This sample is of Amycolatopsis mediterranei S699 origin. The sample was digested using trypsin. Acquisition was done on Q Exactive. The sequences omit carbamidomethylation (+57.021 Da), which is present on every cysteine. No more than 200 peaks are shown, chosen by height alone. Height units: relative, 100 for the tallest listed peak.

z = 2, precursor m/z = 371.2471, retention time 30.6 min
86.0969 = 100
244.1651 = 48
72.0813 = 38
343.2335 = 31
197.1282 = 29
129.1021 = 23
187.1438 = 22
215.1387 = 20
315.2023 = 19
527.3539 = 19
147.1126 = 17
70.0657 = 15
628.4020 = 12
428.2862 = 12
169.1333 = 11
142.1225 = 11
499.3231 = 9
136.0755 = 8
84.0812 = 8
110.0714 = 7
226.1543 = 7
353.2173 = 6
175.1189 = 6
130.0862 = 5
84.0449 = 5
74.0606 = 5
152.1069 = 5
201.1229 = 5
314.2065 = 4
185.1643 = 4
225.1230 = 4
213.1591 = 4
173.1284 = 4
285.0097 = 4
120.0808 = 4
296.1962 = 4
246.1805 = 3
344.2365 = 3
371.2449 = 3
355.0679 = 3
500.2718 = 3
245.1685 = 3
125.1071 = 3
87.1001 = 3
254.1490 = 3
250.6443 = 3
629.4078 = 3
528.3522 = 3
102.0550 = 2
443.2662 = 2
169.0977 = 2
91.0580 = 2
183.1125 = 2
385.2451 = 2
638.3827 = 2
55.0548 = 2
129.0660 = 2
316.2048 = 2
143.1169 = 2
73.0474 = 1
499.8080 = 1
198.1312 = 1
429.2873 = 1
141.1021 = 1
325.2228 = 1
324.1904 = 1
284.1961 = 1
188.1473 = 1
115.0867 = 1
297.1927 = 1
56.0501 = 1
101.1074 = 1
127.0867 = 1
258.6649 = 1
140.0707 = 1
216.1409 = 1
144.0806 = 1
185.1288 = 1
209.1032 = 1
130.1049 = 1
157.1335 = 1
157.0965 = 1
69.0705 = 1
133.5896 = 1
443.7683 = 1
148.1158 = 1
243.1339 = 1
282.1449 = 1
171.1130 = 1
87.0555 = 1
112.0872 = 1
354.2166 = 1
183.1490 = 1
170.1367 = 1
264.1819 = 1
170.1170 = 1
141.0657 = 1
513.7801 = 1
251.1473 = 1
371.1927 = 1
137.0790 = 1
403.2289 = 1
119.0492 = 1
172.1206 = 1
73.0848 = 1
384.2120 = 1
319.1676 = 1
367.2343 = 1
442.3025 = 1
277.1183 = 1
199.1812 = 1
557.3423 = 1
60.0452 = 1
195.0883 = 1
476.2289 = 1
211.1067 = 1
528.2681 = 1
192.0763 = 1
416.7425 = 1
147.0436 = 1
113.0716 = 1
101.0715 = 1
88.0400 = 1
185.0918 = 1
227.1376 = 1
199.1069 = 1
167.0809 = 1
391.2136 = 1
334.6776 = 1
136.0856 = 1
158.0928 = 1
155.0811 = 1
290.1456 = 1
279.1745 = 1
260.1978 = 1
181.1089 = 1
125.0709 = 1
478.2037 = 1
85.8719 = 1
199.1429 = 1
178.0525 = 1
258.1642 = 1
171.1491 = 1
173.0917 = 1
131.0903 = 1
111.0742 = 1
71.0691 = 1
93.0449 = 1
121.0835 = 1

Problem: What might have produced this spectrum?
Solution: LTVIAPK
Estimated probability: 0.99
Other contenders: none close

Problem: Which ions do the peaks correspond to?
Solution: 70.0657 -> Imm-P; 71.0691 -> Imm-P M+1; 72.0813 -> Imm-V; 73.0848 -> Imm-V M+1; 74.0606 -> Imm-T; 84.0812 -> Imm-K-NH3; 86.0969 -> Imm-L/I; 87.1001 -> Imm-L/I M+1; 101.1074 -> Imm-K; 129.1021 -> y1-H2O; 130.0862 -> y1-NH3; 130.1049 -> y1-H2O M+1; 131.0903 -> y1-NH3 M+1; 141.1021 -> int. AP-CO; 147.1126 -> y1; 148.1158 -> y1 M+1; 157.1335 -> int. IA-CO; 169.0977 -> int. AP; 173.1284 -> int. TV-CO; 183.1125 -> int. TV-H2O; 185.1288 -> int. IA; 185.1643 -> int. VI-CO; 187.1438 -> a2; 188.1473 -> a2 M+1; 197.1282 -> b2-H2O; 198.1312 -> b2-H2O M+1; 201.1229 -> int. TV; 213.1591 -> int. VI; 215.1387 -> b2; 216.1409 -> b2 M+1; 226.1543 -> y2-H2O; 227.1376 -> y2-NH3; 244.1651 -> y2; 245.1685 -> y2 M+1; 264.1819 -> y5++; 284.1961 -> int. VIA; 296.1962 -> b3-H2O; 297.1927 -> y3-H2O; 314.2065 -> b3; 315.2023 -> y3; 316.2048 -> y3 M+1; 371.2449 -> precursor++; 385.2451 -> int. TVIA; 428.2862 -> y4; 429.2873 -> y4 M+1; 527.3539 -> y5; 528.3522 -> y5 M+1; 628.4020 -> y6; 629.4078 -> y6 M+1

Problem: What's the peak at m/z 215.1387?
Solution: At m/z 215.1387: b2, corresponding to the first 2 residues (LT), charge 1+.